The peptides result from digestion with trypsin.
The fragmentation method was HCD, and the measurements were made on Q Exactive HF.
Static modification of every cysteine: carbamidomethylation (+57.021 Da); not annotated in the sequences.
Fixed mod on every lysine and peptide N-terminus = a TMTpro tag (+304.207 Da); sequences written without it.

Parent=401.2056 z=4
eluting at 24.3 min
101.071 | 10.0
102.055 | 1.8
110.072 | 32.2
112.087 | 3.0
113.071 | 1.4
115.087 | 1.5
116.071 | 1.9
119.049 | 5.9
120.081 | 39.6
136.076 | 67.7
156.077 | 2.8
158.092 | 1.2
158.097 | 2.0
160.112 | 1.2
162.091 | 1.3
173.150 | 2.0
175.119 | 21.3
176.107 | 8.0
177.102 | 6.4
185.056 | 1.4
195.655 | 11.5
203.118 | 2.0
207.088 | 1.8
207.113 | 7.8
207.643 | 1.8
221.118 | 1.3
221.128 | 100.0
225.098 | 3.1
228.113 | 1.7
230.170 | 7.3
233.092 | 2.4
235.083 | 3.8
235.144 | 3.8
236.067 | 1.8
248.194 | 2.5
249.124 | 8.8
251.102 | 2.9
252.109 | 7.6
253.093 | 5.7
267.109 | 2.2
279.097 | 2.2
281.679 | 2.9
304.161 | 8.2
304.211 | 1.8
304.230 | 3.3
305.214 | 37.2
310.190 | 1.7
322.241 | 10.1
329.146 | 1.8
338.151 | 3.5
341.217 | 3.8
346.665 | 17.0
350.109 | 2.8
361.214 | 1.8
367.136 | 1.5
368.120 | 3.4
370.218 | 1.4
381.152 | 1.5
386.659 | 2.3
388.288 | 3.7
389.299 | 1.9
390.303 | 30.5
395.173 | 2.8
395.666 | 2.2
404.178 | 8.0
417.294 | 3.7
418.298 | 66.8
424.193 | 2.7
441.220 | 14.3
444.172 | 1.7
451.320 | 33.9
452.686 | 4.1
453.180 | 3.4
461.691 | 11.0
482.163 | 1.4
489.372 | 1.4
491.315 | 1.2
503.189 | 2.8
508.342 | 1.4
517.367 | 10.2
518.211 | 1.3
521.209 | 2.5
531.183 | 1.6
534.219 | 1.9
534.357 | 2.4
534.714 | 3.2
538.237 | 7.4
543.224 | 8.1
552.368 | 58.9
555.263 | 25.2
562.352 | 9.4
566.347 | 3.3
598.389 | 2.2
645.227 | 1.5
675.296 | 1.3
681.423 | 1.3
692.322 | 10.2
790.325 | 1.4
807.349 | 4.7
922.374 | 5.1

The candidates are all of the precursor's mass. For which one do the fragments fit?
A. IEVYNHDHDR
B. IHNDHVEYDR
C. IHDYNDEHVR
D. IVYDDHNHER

Chosen: D (IVYDDHNHER).

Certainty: 99%
Assigned peaks: 136.076 immonium Y, 418.298 b1+, 305.214 intact tag, 110.072 immonium H, 390.303 a1+, 555.263 y4+, 175.119 y1+, 346.665 y5++, 441.220 y3+, 461.691 y7++, 517.367 b2+, 692.322 y5+, 304.161 y2+, 543.224 y8++, 404.178 y6++, 252.109 int HN, 538.237 y4-NH3+, 253.093 int DH, 922.374 y7+, 807.349 y6+, 452.686 y7-H2O++, 338.151 y5-NH3++, 368.120 int DDH, 453.180 y7-NH3++, 534.714 y8-NH3++, 225.098 int DH-CO, 112.087 immonium R-NH3, 251.102 int YD-CO, 395.173 y6-H2O++, 424.193 y3-NH3+, 267.109 int HE, 395.666 y6-NH3++, 279.097 int YD, 534.219 y8-H2O++, 102.055 immonium E, 531.183 int YDDH, 381.152 int NHE, 367.136 int DHN, 482.163 int DDHN, 790.325 y6-NH3+, 489.372 a2+, 675.296 y5-NH3+, 518.211 int HNHE, 158.092 y1-NH3+